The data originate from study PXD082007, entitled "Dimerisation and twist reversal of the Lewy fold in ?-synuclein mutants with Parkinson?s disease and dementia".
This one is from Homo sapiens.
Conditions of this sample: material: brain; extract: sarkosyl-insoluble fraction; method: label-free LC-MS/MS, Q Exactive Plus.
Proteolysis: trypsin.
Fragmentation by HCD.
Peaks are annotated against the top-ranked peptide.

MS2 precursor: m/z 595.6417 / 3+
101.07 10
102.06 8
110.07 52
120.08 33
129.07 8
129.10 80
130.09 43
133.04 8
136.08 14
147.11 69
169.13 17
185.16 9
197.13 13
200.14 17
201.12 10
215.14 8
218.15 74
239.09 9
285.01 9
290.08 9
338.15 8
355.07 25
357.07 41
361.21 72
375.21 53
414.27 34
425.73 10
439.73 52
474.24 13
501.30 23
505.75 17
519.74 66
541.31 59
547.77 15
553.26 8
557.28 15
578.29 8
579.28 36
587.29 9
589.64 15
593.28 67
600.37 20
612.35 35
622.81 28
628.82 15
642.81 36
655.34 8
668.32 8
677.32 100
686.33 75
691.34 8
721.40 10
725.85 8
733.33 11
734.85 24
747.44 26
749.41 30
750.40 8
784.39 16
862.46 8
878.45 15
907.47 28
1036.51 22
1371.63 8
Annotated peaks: 102.06 imm E; 110.07 imm H; 120.08 imm F; 129.10 y1-H2O; 130.09 y1-NH3; 133.04 imm C(cam); 147.11 y1; 169.13 PV-CO internal; 185.16 a2; 197.13 PV internal; 200.14 y2-H2O; 201.12 y2-NH3; 218.15 y2; 290.08 EC(+57.02) internal; 338.15 AHE internal; 375.21 b7^2+; 414.27 y4; 439.73 b8^2+; 501.30 y5; 519.74 b9^2+; 541.31 b5; 587.29 y10^2+; 589.64 precursor-H2O^3+; 593.28 b10^2+; 600.37 y6; 612.35 b6; 622.81 y11^2+; 642.81 b11^2+; 677.32 b12-H2O^2+; 686.33 b12^2+; 725.85 b13-H2O^2+; 734.85 b13^2+; 747.44 y7; 749.41 b7; 784.39 b14^2+; 878.45 b8; 907.47 y8; 1036.51 y9; 1371.63 b12
Putative IDs:
  LVRGDAHEC(+57.02)FVSPVAK	very strong, 99%
Elemental formula: C78H125N23O23S; Theoretical neutral mass: 1783.9039 Da; Bonds covered: 11 of 15; From protein: Monofunctional C1-tetrahydrofolate synthase, mitochondrial (MTHFD1L, Q6UB35); Protein positions: 190-205; Organism: Homo sapiens; Observed mass: 1783.903 Da; Stretches of unproven order: L1-D5